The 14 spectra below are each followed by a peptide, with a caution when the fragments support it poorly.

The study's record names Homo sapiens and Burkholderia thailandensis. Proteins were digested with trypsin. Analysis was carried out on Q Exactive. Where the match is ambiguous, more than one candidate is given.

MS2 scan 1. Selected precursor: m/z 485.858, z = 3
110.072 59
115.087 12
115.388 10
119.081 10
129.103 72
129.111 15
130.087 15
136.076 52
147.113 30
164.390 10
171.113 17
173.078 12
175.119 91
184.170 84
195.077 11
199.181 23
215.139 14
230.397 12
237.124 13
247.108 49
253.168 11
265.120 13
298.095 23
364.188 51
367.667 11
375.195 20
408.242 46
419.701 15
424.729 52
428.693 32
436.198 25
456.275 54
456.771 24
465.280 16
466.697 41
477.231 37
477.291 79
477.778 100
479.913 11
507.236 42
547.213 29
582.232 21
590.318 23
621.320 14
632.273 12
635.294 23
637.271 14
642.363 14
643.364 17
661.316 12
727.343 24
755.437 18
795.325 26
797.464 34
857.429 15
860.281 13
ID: EYAC(+57.02)HC(+57.02)GAATC(+57.02)R (prob. 0.98)
Molecular formula: C56H86N20O20S3 | Calculated monoisotopic mass: 1454.5489 Da | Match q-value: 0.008 | Protein: SET domain protein (C7S16_3591, A0AAW9D4H3) | Residues whose order the peaks leave open: E1-Y2, A3-C4, G7-A8, T10-C11
Fragment assignments:
110.072	imm. H
136.076	imm. Y
175.119	y1+
265.120	a2+
436.198	y3+
466.697	y8++
507.236	y4+
582.232	y10++
635.294	y6+
795.325	y7+
860.281	b7-H2O+

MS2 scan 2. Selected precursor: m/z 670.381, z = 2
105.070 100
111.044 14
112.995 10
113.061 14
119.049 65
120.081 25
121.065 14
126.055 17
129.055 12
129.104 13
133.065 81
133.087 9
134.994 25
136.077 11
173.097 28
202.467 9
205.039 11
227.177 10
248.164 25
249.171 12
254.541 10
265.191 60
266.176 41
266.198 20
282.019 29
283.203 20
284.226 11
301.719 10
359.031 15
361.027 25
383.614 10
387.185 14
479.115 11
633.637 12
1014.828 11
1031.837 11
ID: unknown

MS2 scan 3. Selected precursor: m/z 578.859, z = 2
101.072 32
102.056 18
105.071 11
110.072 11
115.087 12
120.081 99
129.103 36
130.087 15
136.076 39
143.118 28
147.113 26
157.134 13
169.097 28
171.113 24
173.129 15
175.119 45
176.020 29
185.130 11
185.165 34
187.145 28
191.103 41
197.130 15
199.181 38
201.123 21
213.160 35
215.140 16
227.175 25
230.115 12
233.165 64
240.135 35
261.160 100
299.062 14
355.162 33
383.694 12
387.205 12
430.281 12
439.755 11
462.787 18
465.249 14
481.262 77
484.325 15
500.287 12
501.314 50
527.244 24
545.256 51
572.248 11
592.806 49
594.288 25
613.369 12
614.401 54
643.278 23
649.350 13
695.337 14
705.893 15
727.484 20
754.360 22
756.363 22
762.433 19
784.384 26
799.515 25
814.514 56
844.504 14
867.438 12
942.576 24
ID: LTQSLIAALAR (prob. 0.98)
Molecular formula: C51H93N15O15 | Calculated monoisotopic mass: 1155.6976 Da | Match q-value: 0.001 | Protein: Chorismate mutase (A8H32_11500, A0AAW9D0J6) | Residues whose order the peaks leave open: L1-T2, A8-A10
Fragment assignments:
101.072	imm. Q
175.119	y1+
187.145	a2+
197.130	b2-H2O+
215.140	b2+
430.281	y4+
462.787	y9-H2O++
501.314	y5+
614.401	y6+
727.484	y7+
814.514	y8+
942.576	y9+

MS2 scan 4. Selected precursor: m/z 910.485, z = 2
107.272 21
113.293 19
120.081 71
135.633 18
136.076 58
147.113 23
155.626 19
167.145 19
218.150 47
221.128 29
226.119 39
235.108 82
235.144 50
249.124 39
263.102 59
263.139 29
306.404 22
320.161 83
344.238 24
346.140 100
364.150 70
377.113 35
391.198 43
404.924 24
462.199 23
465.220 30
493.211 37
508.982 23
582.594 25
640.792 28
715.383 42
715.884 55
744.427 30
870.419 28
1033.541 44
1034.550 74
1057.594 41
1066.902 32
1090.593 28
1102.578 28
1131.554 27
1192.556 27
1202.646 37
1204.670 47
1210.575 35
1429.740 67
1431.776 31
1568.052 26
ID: YVGAPQFAELDQLLQK (prob. 0.90)
Molecular formula: C84H130N20O25 | Calculated monoisotopic mass: 1818.9516 Da | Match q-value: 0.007 | Protein: Thioredoxin-like family protein (C7S16_3094, A0AAW9D7A1) | Residues whose order the peaks leave open: Y1-V2, P5-Q6, A8-L10, D11-Q15
Fragment assignments:
120.081	imm. F
136.076	imm. Y
147.113	y1+
226.119	GAP internal
235.144	a2+
263.139	b2+
320.161	b3+
391.198	b4+
715.383	y12++
715.884	y12++ M+1
744.427	y6+
1057.594	y9+
1204.670	y10+

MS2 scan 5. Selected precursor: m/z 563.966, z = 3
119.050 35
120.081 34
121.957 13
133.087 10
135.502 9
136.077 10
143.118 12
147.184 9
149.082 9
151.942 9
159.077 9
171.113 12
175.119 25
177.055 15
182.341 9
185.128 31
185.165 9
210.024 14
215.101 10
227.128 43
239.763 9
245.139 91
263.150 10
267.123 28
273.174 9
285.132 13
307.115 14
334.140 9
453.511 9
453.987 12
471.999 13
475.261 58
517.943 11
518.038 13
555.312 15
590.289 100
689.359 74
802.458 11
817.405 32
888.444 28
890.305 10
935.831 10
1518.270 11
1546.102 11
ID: TPATLAFDALVDATQR (prob. 0.90)
Molecular formula: C74H120N20O25 | Calculated monoisotopic mass: 1688.8733 Da | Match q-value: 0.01 | Protein: Amino acid adenylation domain protein (C7S16_0597, A0AAW9D4U0) | Residues whose order the peaks leave open: T1-A6, F7-D8, A13-Q15
Fragment assignments:
120.081	imm. F
171.113	a2+
175.119	y1+
185.128	LA internal
215.101	VD internal
334.140	AFD internal
475.261	y4+
555.312	b6+
590.289	y5+
689.359	y6+
817.405	b8+
888.444	b9+

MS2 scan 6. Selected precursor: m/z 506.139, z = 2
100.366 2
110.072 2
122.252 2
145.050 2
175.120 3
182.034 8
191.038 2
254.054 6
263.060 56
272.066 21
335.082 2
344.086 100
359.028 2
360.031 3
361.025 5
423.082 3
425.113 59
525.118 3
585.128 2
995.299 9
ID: unidentified

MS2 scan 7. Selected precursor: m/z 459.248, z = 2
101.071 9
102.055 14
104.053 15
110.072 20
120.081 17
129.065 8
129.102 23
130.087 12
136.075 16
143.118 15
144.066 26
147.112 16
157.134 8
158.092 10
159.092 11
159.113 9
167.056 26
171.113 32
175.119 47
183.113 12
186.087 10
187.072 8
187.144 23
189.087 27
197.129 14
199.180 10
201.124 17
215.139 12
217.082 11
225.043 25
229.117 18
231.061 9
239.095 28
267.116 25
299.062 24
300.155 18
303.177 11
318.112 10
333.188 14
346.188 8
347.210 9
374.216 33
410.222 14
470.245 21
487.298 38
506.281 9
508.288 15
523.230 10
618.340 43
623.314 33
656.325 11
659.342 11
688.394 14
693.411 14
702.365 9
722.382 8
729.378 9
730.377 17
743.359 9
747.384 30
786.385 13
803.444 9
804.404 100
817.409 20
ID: IGEMLAQR (prob. 0.99)
Molecular formula: C38H68N12O12S | Calculated monoisotopic mass: 916.4800 Da | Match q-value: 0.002 | Protein: Gluconokinase (BTH_I1220, Q2SZ82) | Residues whose order the peaks leave open: none
Fragment assignments:
101.071	imm. Q
102.055	imm. E
104.053	imm. M
143.118	a2+
158.092	y1-NH3+
171.113	b2+
175.119	y1+
300.155	b3+
303.177	y2+
318.112	GEM internal
374.216	y3+
487.298	y4+
618.340	y5+
729.378	y6-H2O+
747.384	y6+
786.385	y7-H2O+
804.404	y7+

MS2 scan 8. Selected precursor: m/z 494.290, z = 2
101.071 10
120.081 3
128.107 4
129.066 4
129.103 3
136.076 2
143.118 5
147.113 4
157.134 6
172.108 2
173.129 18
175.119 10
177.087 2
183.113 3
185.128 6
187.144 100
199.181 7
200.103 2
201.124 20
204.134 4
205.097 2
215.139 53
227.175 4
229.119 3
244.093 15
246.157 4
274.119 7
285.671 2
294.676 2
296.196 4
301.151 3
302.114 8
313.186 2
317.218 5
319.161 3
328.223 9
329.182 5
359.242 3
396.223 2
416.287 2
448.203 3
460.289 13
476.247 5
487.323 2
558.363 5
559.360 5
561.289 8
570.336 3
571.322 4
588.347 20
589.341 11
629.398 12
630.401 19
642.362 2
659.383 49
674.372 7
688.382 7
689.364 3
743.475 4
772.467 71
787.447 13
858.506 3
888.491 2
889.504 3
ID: VTLILEDGK (prob. 0.99)
Molecular formula: C44H78N10O15 | Calculated monoisotopic mass: 986.5648 Da | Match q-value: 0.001 | Protein: Efflux transporter, RND family, MFP subunit (C7S16_2767, A0AAW9CZ21) | Residues whose order the peaks leave open: none
Fragment assignments:
129.103	y1-H2O+
147.113	y1+
173.129	a2+
183.113	b2-H2O+
201.124	b2+
204.134	y2+
296.196	b3-H2O+
301.151	y3-H2O+
319.161	y3+
448.203	y4+
561.289	y5+
674.372	y6+
787.447	y7+
888.491	y8+

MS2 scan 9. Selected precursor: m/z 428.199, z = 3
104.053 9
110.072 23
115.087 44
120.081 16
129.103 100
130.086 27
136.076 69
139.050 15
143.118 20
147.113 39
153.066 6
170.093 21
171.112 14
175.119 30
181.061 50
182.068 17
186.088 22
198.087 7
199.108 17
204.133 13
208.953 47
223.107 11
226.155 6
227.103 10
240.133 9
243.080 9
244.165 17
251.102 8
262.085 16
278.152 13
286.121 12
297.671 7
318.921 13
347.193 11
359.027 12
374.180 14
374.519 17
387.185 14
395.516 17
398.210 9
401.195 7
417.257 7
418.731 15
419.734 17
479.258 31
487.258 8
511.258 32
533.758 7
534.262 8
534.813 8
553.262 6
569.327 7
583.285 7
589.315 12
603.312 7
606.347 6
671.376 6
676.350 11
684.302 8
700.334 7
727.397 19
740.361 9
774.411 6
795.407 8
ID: NM(+15.99)PEKM(+15.99)EIMK (prob. 0.50)
Fragment assignments:
104.053	imm. M
129.103	y1-H2O+
130.086	y1-NH3+
147.113	y1+
198.087	b2-CH4SO+
262.085	b2+
278.152	y2+
398.210	y6++
479.258	y8-CH4SO++
511.258	y8++
795.407	y6+

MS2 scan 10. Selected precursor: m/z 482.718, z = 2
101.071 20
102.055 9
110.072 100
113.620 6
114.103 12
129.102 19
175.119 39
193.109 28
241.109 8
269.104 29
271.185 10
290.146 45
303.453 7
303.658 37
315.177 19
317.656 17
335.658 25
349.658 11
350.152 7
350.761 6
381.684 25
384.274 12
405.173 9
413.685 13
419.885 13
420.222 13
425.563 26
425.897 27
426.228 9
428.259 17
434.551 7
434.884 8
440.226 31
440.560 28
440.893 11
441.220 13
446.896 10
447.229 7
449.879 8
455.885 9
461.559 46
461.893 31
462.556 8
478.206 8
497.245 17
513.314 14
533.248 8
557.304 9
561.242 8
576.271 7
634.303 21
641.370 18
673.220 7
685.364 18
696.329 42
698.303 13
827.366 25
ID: HMYKDDR (prob. 0.80)
Fragment assignments:
110.072	imm. H
175.119	y1+
241.109	a2+
269.104	b2+
290.146	y2+
405.173	y3+
696.329	y5+
827.366	y6+

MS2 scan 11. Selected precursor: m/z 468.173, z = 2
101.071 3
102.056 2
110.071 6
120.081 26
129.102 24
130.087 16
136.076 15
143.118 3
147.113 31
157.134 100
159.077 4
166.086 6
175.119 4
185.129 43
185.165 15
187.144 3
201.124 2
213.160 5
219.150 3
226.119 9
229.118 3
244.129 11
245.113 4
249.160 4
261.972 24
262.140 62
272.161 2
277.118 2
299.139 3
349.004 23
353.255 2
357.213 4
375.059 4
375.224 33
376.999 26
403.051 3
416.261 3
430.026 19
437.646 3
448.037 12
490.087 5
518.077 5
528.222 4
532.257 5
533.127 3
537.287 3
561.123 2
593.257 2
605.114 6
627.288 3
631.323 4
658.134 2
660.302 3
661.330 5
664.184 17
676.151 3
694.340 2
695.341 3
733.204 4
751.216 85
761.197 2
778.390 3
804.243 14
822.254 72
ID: unknown

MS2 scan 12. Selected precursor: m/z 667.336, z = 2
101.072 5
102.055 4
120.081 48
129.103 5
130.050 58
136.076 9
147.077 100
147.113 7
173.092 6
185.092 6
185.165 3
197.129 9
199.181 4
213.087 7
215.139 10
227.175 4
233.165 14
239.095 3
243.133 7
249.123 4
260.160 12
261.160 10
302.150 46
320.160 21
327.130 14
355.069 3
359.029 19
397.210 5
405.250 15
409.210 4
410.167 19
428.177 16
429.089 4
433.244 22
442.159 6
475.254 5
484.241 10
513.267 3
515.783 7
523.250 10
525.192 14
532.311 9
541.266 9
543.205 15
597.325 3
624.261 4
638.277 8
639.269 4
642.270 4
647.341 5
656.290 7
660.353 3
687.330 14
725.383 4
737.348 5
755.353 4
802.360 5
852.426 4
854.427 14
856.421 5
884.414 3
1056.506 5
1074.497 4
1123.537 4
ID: no peptide assigned

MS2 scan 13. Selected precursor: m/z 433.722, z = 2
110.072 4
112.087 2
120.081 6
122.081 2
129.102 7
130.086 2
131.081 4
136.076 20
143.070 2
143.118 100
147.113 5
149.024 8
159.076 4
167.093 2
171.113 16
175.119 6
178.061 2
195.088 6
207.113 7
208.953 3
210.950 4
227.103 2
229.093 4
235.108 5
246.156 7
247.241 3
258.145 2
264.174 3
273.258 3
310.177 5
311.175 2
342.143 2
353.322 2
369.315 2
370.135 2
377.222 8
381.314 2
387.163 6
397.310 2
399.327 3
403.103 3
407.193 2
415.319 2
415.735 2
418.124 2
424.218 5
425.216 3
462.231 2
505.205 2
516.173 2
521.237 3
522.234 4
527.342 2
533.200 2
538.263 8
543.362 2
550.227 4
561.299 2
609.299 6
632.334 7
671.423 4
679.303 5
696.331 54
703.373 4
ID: GISANNYK (prob. 0.95)
Molecular formula: C37H59N11O13 | Calculated monoisotopic mass: 865.4294 Da | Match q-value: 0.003 | Protein: BON domain protein (C7S16_3839, A0AAW9D5Z2) | Residues whose order the peaks leave open: G1-I2
Fragment assignments:
129.102	y1-H2O+
130.086	y1-NH3+
131.081	SA-CO internal
136.076	imm. Y
143.118	a2+
147.113	y1+
159.076	SA internal
171.113	b2+
229.093	NN internal
258.145	b3+
310.177	y2+
311.175	b4-H2O+
387.163	SANN internal
407.193	y3-NH3+
424.218	y3+
521.237	y4-NH3+
538.263	y4+
609.299	y5+
679.303	y6-NH3+
696.331	y6+

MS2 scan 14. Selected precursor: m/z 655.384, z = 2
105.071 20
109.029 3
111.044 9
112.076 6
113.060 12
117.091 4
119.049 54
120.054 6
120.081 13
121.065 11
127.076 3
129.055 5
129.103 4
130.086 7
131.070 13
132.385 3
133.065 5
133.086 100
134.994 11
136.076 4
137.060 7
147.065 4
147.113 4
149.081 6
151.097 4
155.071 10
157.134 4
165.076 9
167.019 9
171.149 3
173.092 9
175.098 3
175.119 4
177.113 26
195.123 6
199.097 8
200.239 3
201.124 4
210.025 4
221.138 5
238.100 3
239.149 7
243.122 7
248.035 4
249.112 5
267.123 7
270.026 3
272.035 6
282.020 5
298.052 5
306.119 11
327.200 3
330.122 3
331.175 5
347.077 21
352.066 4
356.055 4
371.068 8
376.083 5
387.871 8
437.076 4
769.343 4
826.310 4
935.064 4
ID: not identified